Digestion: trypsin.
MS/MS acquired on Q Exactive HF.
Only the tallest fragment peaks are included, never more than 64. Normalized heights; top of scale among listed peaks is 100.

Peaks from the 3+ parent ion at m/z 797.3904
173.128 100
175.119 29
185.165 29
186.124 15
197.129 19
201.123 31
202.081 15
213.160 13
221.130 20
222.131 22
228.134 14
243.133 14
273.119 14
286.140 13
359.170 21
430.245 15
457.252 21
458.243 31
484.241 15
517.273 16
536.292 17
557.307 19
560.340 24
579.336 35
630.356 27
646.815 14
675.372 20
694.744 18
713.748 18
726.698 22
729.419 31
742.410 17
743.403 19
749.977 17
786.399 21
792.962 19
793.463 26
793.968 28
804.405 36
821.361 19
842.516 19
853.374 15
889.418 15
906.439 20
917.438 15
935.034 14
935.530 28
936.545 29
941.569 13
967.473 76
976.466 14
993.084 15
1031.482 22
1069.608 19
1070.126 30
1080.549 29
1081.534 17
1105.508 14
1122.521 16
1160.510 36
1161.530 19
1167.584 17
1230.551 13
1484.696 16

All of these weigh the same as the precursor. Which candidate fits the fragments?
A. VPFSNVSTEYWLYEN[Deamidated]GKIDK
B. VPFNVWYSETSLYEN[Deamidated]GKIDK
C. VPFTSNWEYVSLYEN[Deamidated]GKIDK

Pick B, VPFNVWYSETSLYEN[Deamidated]GKIDK. Matched b and y ions per candidate: 8 for A, 14 for B and 9 for C.

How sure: high
Marked peaks: 197.13 [b2], 359.17 [PFN internal], 430.25 [a4], 458.24 [b4], 484.24 [y8(2+)], 557.31 [b5], 560.34 [y5], 675.37 [y6], 786.40 [y7-H2O], 804.41 [y7], 889.42 [b7-NH3], 906.44 [b7], 917.44 [y15(2+)], 967.47 [y8], 976.47 [b8-NH3], 1080.55 [y9], 1105.51 [b9-NH3], 1122.52 [b9], 1167.58 [y10], 1484.70 [y13]